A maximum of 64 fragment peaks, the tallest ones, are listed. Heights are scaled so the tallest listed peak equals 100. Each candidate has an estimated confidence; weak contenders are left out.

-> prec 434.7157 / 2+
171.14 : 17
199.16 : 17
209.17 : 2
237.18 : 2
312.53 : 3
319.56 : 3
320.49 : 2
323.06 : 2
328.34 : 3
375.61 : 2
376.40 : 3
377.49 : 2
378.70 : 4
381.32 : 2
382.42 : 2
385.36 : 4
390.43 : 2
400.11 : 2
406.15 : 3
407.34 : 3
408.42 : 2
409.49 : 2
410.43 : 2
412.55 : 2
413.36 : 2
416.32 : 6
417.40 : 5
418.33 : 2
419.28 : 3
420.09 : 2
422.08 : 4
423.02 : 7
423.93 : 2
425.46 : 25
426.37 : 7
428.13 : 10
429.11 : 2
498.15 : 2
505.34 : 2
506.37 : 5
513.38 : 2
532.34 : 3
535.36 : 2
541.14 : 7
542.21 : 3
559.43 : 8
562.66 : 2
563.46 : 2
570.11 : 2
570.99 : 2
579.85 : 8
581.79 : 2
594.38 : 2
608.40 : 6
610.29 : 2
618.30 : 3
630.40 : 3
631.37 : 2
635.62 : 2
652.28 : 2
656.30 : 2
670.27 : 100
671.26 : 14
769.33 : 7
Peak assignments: 381.32 y3 +FSK | 541.14 y4 +C[+57.0215] | 670.27 y5 +E | 769.33 y6 +V | 199.16 b2 +VV | 171.14 a2 | 425.46 p-H2O++ | 542.21 y4 isotope | 671.26 y5 isotope
Assignment: VVEC[+57.0215]FSK (near certain)
Modifications: carbamidomethylation on C4
Formula: C38H61N9O12S
Calculated monoisotopic mass: 867.4160 Da
Share of listed intensity explained: 54%
Backbone bonds with an ion: 4 of 6
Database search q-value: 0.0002
Neutral mass: 867.417 Da

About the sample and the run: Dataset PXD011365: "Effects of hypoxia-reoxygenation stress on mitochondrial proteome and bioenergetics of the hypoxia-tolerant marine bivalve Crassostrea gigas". The sample was obtained from Magallana gigas. Sample details: material: gill mitochondria; extract: phosphoprotein-enriched mitochondrial proteins. The proteins underwent trypsin digestion. Low-resolution MS/MS; allow 0.5 m/z on fragment masses.